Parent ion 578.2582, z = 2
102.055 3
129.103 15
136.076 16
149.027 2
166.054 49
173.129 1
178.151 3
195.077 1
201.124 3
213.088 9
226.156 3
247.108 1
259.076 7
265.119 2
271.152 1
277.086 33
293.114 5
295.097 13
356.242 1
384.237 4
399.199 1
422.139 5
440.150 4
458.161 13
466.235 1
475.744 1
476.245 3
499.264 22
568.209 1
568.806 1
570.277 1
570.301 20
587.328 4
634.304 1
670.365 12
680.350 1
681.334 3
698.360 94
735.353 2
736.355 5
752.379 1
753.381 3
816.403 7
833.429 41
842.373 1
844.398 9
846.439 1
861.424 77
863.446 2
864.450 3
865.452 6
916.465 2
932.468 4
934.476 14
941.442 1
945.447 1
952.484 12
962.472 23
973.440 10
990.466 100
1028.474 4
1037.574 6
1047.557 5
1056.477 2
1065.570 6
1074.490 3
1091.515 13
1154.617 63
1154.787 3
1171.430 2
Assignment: RNLDAQYEM[Oxidation]
Estimated probability: 99%
Could also be: n/a
Mods: oxidation on M9 | Calculated monoisotopic mass: 1154.5026 Da | Precursor error: -0.7 ppm | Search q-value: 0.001 | Measured neutral mass: 1154.502 Da
Peak labels:
b8	990.47
b6	698.36
b7	861.42
y1	166.05
a7	833.43
y2-H2O	277.09
a8	962.47
b4	499.26
b5	570.30
immonium Y	136.08
y2	295.10
y3	458.16
a6	670.37
b8-NH3	973.44
b7-NH3	844.40
internal-YE	293.11
y3-H2O	440.15
b3	384.24
immonium E	102.06
b6-NH3	681.33
internal-YE-CO	265.12
y4-H2O	568.21
a3	356.24
b2	271.15
b6-H2O	680.35

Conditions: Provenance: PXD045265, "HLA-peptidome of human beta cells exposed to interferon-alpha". Sample from Homo sapiens. Sample details: strain: ECN90 beta-cell line; material: pancreatic beta cells; treatment: interferon-alpha; fraction: odd HPLC fractions pool. Prep note: protease digestion skipped. Instrument used: Q Exactive HF.